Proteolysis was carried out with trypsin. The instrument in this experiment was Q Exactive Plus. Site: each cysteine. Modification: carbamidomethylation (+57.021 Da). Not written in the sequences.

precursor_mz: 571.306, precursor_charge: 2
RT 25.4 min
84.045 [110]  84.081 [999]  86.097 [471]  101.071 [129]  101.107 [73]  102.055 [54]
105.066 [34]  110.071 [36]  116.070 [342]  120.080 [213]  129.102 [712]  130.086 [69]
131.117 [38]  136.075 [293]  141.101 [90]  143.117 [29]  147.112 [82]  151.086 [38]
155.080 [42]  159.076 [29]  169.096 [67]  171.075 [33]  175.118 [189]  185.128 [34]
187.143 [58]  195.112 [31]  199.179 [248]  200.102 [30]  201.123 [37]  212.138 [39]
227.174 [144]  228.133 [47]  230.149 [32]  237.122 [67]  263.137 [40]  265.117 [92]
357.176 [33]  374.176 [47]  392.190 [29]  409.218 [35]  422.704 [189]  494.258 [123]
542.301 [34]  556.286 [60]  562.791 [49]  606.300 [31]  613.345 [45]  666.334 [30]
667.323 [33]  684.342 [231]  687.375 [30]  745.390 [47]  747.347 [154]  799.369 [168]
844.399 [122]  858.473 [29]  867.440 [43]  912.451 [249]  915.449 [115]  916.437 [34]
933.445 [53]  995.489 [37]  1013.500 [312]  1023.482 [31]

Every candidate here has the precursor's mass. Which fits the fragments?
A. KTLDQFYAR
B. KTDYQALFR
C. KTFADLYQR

A. b and y ions with a match: 8 for A, 4 for B and 4 for C.

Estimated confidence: confident, 99%
Ion assignments:
mz,ion
84.045,Q-NH3 immonium
84.081,K-NH3 immonium
86.097,L/I immonium
101.071,Q immonium
101.107,a_1
120.080,F immonium
136.075,Y immonium
175.118,y_1
212.138,b_2-H2O
230.149,b_2
357.176,int(LDQ)
392.190,y_3-NH3
409.218,y_3
556.286,y_4
562.791,precursor-NH3++
667.323,y_5-NH3
684.342,y_5
799.369,y_6
912.451,y_7
995.489,y_8-H2O
1013.500,y_8